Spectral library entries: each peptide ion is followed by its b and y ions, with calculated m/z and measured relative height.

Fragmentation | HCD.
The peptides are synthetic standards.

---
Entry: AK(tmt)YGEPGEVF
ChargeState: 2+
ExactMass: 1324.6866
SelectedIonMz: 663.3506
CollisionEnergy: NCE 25
mass: [166.086, 265.155, 429.302, 438.245, 466.756, 531.277, 548.271, 580.811, 592.366, 649.387, 778.430, 932.504, 1061.547, 1160.615]
RelativeIntensity: [50, 200, 80, 50, 70, 1000, 620, 920, 50, 50, 990, 30, 210, 20]
ion: ["y1", "y2", "b2", "b6++", "b7++", "b8++", "y5", "b9++", "b3", "b4", "b5", "b7", "b8", "b9"]

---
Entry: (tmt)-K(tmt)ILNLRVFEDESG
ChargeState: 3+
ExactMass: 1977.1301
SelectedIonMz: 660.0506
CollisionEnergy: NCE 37
mass: [163.071, 294.218, 350.760, 407.302, 464.323, 520.865, 587.428, 598.916, 700.512, 721.984, 786.505, 844.019, 908.540, 1051.505, 1165.548, 1278.632, 1391.717]
RelativeIntensity: [1000, 600, 467, 433, 600, 300, 133, 167, 67, 67, 200, 933, 233, 33, 133, 100, 100]
ion: ["y2", "b1++", "b2++", "b3++", "b4++", "b5++", "b1", "b6++", "b2", "b8++", "b9++", "b10++", "b11++", "y9", "y10", "y11", "y12"]

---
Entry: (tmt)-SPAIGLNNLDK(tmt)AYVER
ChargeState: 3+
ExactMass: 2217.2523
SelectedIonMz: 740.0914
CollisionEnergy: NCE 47
mass: [175.119, 304.162, 317.202, 403.230, 414.255, 485.292, 497.798, 555.311, 566.293, 598.376, 637.330, 655.398, 768.482, 882.525, 951.536, 994.588, 996.568, 1109.615, 1222.699, 1224.679, 1336.742, 1450.785]
RelativeIntensity: [1000, 140, 940, 100, 60, 850, 160, 10, 110, 220, 130, 470, 70, 50, 20, 110, 30, 30, 20, 20, 20, 10]
ion: ["y1", "y2", "b1", "y3", "b2", "b3", "y6++", "y7++", "y4", "b4", "y5", "b5", "b6", "b7", "y15++", "y6", "b8", "y7", "y8", "b10", "y9", "y10"]

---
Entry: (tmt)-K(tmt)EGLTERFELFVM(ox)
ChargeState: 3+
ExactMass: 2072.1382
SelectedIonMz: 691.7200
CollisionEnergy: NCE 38
mass: [166.053, 265.122, 294.218, 358.739, 387.250, 443.792, 494.316, 558.837, 587.428, 636.887, 710.422, 716.471, 774.943, 831.485, 905.019, 954.553, 1116.667]
RelativeIntensity: [1000, 350, 125, 312, 150, 163, 125, 213, 62, 137, 62, 62, 825, 713, 838, 100, 38]
ion: ["y1", "y2", "b1++", "b2++", "b3++", "b4++", "b5++", "b6++", "b1", "b7++", "b8++", "b2", "b9++", "b10++", "b11++", "b12++", "b6"]

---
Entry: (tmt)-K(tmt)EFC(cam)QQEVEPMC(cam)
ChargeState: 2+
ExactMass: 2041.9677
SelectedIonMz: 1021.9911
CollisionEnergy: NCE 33
mass: [179.048, 310.089, 407.142, 536.184, 587.428, 640.347, 704.868, 716.471, 754.403, 818.924, 863.539, 867.450, 932.971, 1023.570, 1151.628, 1279.687, 1408.729, 1507.798, 1636.840]
RelativeIntensity: [300, 330, 710, 40, 90, 270, 1000, 90, 580, 790, 40, 120, 50, 40, 70, 70, 150, 90, 120]
ion: ["y1", "y2", "y3", "y4", "b1", "b6++", "b7++", "b2", "b8++", "b9++", "b3", "b10++", "b11++", "b4", "b5", "b6", "b7", "b8", "b9"]

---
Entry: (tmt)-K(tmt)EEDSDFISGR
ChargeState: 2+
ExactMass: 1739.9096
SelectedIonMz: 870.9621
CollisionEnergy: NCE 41
mass: [175.119, 232.140, 319.172, 432.257, 579.325, 581.803, 587.428, 655.337, 711.879, 716.471, 781.384, 783.906, 845.513, 896.411, 960.540, 1025.453, 1154.496, 1162.599, 1309.668]
RelativeIntensity: [220, 40, 100, 50, 980, 1000, 130, 210, 40, 40, 560, 30, 40, 90, 260, 60, 100, 410, 40]
ion: ["y1", "y2", "y3", "y4", "y5", "b6++", "b1", "b7++", "b8++", "b2", "y7", "b10++", "b3", "y8", "b4", "y9", "y10", "b6", "b7"]